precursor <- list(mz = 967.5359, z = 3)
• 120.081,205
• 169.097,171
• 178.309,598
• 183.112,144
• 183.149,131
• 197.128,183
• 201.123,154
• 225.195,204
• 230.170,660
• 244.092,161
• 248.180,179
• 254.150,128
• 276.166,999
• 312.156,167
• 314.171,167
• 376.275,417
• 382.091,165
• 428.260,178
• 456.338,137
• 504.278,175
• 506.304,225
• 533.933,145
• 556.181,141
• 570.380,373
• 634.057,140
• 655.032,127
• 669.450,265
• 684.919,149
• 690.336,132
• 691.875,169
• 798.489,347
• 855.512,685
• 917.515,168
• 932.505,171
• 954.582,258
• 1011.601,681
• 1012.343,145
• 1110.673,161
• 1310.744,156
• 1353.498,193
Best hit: [+229.1629]-LINVEGVGVAELLFNTIQAADIDTR [0.99]
Modifications: a TMT 6/10/11-plex tag on the N-terminus | Molecular formula: C126[13C]4H215N32[15N]O41 | Calculated mass: 2899.5858 Da | Protein match: Actin-related protein 2 (Actr2, P61161) | Cleavage: one end was not made by the enzyme
Peak annotations: 120.08: imm. F; 230.17: whole tag; 276.17: y2; 314.17: int. AEL; 456.34: b2; 504.28: y4; 570.38: b3; 669.45: b4; 690.34: y6; 798.49: b5; 855.51: b6; 954.58: b7; 1011.60: b8; 1110.67: b9; 1310.74: b11

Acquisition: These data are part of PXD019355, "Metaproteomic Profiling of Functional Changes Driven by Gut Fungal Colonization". The sample analysed here came from Mus musculus. Jejunal tissue lysed by bead-beating, trypsin digested, TMT 6-plex labelled, C18 nanoLC 120 min gradient, Orbitrap Fusion Lumos with MS2 and MS3 (SPS) acquisition. Proteins were digested with trypsin. The spectra come from Orbitrap Fusion Lumos, and fragmentation was by HCD.